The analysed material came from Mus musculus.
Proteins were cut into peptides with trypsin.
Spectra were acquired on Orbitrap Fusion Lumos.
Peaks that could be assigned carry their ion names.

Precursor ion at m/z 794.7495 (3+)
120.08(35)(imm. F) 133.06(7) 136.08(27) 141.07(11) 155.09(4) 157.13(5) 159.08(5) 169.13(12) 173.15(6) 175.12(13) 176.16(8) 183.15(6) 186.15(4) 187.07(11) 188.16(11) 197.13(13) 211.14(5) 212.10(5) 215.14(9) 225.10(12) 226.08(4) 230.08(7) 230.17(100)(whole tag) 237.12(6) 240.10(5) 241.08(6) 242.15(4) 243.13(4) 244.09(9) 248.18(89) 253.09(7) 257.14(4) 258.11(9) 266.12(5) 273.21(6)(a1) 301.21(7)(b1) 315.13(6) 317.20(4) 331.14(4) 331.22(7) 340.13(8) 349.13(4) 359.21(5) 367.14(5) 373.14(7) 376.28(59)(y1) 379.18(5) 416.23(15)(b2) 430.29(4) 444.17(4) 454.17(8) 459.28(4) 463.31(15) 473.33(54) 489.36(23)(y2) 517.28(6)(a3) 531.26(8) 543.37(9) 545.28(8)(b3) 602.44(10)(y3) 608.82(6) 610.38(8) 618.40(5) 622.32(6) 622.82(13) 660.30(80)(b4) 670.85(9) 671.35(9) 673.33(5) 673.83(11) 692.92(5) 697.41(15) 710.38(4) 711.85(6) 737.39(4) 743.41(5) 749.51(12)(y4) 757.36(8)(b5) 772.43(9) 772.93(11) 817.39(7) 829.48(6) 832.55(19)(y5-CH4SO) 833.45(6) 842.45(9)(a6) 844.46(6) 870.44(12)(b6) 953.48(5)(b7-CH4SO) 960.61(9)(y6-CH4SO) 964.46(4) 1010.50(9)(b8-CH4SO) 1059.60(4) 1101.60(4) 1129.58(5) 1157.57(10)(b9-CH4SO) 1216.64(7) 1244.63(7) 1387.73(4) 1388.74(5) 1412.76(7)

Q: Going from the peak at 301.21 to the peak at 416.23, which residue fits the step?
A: The spacing of 115.02 matches aspartate (D), whose residue mass is 115.03.

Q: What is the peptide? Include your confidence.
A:
* [TMT6plex]-ADEDPIM[Oxidation]GFHQM[Oxidation]FLLK[TMT6plex]	firm, 99%
Probably co-isolated: [TMT6plex]-EGDVLTLLESER, charge 2, m/z 795.44; its peaks: y1 175.12, b3 531.26, b5 743.41, b6 844.46, y9 1059.60